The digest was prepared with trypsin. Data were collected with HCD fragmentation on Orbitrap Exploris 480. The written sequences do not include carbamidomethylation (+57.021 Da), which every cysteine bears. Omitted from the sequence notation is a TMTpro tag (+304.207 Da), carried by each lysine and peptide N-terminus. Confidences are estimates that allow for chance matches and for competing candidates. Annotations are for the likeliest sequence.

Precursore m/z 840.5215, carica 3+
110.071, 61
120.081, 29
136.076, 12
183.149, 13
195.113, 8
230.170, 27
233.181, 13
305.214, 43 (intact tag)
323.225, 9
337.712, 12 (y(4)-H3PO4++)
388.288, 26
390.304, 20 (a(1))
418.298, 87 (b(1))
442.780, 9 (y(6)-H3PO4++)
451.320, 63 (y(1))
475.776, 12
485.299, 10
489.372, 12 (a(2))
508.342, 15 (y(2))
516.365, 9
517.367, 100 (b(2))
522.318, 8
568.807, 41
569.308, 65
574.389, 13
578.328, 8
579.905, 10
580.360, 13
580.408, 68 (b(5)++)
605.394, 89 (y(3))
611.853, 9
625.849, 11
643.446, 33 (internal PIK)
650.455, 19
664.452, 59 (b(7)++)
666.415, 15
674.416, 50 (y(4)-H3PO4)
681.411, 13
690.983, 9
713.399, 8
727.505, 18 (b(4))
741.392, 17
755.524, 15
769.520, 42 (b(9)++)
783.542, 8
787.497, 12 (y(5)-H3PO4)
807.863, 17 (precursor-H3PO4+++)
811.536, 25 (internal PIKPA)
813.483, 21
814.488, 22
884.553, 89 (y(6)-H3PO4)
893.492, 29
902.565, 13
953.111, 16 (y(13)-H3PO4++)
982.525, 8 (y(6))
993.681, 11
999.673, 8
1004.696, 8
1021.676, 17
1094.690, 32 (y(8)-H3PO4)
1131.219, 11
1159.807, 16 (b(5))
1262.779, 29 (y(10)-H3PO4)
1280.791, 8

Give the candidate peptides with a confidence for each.
* LVPIKPAPLPLS[Phospho]PGK [very high]
Probably mixed in: LFTFHADICTLPDTEK, 3+, precursor 839.45. Ions: 580.360: y(2) | 666.415: b(3) | 681.411: y(3) | 813.483: b(4) | 893.492: y(5)